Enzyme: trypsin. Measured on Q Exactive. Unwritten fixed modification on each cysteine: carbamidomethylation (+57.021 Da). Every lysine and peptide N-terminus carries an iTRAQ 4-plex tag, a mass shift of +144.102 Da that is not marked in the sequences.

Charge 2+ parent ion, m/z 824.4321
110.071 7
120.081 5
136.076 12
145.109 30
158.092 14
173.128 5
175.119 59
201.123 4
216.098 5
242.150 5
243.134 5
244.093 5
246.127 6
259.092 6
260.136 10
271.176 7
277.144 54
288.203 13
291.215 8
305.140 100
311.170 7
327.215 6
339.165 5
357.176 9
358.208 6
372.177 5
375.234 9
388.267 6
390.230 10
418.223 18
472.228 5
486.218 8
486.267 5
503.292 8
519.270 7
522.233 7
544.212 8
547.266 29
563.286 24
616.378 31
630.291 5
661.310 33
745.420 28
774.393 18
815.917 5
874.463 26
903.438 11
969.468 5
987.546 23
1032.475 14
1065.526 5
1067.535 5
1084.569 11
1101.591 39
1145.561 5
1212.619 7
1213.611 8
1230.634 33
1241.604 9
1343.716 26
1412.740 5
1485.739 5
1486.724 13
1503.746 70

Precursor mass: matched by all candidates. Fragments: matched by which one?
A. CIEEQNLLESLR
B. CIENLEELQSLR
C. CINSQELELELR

Answer: B
Matched b and y ions stand at 9 for A, 19 for B and 6 for C.

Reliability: 90%
Annotation:
mz,ion
175.119,y1 +R
288.203,y2 +L
375.234,y3 +S
503.292,y4 +Q
616.378,y5 +L
745.420,y6 +E
874.463,y7 +E
987.546,y8 +L
1101.591,y9 +N
1230.634,y10 +E
1343.716,y11 +I
305.140,b1 +C
418.223,b2 +I
547.266,b3 +E
661.310,b4 +N
774.393,b5 +L
903.438,b6 +E
1032.475,b7 +E
1145.561,b8 +L
158.092,y1-NH3
271.176,y2-NH3
358.208,y3-NH3
486.267,y4-NH3
1084.569,y9-NH3
1212.619,y10-H2O
1213.611,y10-NH3
277.144,a1
390.230,a2
519.270,a3
815.917,prec-NH3++
173.128,int(SL-CO)
201.123,int(SL)
216.098,int(QS)
242.150,int(LQ)
243.134,int(IE)
244.093,int(EN)
259.092,int(EE)
339.165,int(IEN-H2O)
357.176,int(IEN)
372.177,int(LEE)
486.218,int(ENLE)
145.109,tag ion